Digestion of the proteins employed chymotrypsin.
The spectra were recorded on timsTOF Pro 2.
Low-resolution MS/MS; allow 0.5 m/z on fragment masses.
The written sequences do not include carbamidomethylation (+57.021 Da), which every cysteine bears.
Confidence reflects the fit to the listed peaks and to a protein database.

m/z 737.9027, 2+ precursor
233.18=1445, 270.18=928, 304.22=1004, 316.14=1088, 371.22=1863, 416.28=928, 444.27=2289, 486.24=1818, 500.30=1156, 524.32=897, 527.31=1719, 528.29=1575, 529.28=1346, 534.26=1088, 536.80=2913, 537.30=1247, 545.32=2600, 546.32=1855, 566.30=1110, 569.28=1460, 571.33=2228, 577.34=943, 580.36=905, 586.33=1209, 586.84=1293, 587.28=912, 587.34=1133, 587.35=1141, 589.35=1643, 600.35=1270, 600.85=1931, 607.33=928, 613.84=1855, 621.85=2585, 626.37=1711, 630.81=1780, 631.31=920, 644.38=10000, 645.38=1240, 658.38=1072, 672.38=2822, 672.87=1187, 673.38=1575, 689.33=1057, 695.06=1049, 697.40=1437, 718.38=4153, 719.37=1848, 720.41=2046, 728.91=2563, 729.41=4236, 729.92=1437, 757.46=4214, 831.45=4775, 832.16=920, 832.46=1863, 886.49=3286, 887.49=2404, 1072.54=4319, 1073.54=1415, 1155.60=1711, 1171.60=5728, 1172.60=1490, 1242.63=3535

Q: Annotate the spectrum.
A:
ion	m/z
y2 +TI	233.18
y3 +A	304.22
y6 +GEV	589.35
y7 +E	718.38
y8 +I	831.45
b4	444.27
b5 +T	545.32
b6 +V	644.38
b7 +I	757.46
b8 +E	886.49
b10 +GE	1072.54
b11 +V	1171.60
b12 +A	1242.63
y6-H2O	571.33
b5-H2O	527.31
b6-H2O	626.37
a4	416.28
prec-H2O^2	728.91
b6+i	645.38
y7+i	719.37
b8+i	887.49
b10+i	1073.54
b11+i	1172.60

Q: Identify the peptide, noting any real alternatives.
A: TKDVTVIEGEVATI (confidence 99%)

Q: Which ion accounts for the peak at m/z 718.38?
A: For m/z 718.38, the assignment is y7: the last 7 residues (EGEVATI), charge 1+.